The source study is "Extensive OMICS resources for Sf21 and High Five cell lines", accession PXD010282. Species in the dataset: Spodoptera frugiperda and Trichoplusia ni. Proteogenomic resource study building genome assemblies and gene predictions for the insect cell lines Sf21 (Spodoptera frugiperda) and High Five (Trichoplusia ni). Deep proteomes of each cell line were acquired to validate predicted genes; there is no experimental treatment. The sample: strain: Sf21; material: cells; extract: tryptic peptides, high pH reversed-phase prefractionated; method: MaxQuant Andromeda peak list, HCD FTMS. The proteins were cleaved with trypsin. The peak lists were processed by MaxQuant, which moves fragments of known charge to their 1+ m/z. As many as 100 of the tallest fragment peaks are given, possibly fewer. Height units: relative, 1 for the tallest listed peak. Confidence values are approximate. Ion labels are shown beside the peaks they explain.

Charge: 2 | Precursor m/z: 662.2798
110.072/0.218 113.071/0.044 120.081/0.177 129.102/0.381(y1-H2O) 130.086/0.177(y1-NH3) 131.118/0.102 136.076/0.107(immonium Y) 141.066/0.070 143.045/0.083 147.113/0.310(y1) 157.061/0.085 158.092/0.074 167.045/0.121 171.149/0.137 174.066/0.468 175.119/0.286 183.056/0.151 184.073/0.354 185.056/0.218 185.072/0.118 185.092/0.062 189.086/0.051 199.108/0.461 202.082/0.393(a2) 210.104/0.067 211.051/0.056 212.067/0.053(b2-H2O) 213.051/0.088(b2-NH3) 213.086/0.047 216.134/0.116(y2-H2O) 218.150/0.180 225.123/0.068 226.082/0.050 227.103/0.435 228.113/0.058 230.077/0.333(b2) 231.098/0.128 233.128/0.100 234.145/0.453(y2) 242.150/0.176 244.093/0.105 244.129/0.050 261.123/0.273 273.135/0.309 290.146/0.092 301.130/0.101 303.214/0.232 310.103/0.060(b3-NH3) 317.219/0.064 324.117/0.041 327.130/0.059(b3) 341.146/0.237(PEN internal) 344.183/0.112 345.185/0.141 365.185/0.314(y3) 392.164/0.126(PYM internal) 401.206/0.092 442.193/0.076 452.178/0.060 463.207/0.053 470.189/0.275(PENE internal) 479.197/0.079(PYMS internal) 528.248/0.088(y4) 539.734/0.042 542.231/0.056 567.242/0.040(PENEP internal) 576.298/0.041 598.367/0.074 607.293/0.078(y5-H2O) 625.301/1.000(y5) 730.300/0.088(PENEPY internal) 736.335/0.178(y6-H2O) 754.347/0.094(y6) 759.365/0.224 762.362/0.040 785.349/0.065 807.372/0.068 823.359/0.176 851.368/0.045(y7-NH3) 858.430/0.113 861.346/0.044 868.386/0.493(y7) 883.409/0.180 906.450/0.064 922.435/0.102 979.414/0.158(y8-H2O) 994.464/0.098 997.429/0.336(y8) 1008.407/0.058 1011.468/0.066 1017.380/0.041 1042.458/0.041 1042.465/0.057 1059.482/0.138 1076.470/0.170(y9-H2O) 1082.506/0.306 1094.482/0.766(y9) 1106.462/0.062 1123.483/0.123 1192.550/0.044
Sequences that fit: {"NDPENEPYMSK": "very high, 99%"}
PTMs: none
Molecular formula: C55H82N14O22S
Theoretical neutral mass: 1322.5449 Da
Mass error: +0.1 ppm
Intensity explained: 45%
Cleavages seen: 9 of 10
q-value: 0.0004
Measured neutral mass: 1322.545 Da
Stretches of unproven order: N1-D2